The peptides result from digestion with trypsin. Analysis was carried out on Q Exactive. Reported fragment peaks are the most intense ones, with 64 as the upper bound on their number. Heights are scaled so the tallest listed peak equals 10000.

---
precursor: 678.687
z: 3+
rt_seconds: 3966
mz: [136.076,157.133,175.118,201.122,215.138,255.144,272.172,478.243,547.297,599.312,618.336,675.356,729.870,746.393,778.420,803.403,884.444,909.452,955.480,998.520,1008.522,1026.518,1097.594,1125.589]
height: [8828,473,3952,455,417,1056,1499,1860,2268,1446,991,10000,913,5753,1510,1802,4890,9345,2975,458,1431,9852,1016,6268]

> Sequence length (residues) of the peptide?
Length: 20 residues.

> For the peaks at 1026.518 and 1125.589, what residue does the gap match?
A residue mass of 99.068, that of valine (V), matches the observed gap of 99.071.

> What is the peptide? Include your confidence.
RIEEALGDAAVYAGAGAFPR
Reliability: secure, 99%
Close rivals: -

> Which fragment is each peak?
175.118  y1
272.172  y2
547.297  y5
618.336  y6
675.356  y7
746.393  y8
909.452  y9
1008.522  y10
599.312  b5
884.444  b8
955.480  b9
478.243  b9^2
1026.518  b10
1125.589  b11
255.144  y2-NH3
998.520  a10
1097.594  a11
136.076  imm. Y